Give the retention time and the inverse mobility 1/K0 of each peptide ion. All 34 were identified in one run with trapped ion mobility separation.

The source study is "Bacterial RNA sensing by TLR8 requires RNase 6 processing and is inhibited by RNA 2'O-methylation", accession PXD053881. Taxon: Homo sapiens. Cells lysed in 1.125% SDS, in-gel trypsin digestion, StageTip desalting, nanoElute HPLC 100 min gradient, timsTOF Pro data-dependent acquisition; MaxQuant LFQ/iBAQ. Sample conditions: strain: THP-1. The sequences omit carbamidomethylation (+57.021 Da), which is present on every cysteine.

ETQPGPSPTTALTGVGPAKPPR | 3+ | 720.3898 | 42.8 min | 0.976
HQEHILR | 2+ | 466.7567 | 2.7 min | 0.830
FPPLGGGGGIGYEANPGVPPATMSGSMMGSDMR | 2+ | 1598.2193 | 81.8 min | 1.460
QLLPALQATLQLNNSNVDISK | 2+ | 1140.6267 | 84.0 min | 1.275
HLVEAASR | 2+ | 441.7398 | 5.0 min | 0.794
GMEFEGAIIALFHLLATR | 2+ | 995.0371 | 95.3 min | 1.284
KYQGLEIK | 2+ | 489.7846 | 14.0 min | 0.830
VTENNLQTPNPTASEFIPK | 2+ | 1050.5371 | 63.4 min | 1.167
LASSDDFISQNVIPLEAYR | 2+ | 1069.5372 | 82.1 min | 1.190
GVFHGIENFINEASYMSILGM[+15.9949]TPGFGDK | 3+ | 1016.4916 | 91.6 min | 1.049
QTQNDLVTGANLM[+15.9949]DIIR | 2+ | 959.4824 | 72.0 min | 1.176
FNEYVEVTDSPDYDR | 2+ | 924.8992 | 51.4 min | 1.095
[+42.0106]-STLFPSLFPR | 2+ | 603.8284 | 91.8 min | 0.925
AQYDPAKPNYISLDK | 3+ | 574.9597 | 39.5 min | 0.837
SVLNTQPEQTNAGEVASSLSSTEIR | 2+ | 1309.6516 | 66.8 min | 1.300
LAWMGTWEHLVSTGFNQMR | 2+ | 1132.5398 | 88.1 min | 1.283
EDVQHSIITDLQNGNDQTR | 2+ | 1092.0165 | 53.7 min | 1.185
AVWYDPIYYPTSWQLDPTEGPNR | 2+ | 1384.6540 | 88.0 min | 1.346
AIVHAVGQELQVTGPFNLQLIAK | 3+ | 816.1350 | 82.8 min | 0.963
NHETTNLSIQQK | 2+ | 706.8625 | 10.1 min | 0.963
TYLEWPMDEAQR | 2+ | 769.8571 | 68.1 min | 1.013
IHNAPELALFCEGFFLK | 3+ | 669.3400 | 85.8 min | 0.850
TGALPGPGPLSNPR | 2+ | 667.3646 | 39.0 min | 0.953
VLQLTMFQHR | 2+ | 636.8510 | 53.7 min | 0.959
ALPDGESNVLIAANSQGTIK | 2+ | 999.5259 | 60.7 min | 1.146
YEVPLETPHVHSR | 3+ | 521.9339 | 30.2 min | 0.817
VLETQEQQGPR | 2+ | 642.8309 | 9.9 min | 0.916
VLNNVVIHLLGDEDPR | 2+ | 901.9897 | 73.2 min | 1.140
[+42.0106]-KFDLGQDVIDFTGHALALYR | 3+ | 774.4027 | 91.7 min | 1.002
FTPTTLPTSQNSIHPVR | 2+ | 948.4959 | 43.3 min | 1.219
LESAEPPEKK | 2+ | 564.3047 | 6.5 min | 0.880
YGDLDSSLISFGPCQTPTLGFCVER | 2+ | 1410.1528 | 87.9 min | 1.362
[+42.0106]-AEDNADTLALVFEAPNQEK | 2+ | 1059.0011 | 80.6 min | 1.275
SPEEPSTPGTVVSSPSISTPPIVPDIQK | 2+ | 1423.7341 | 74.9 min | 1.381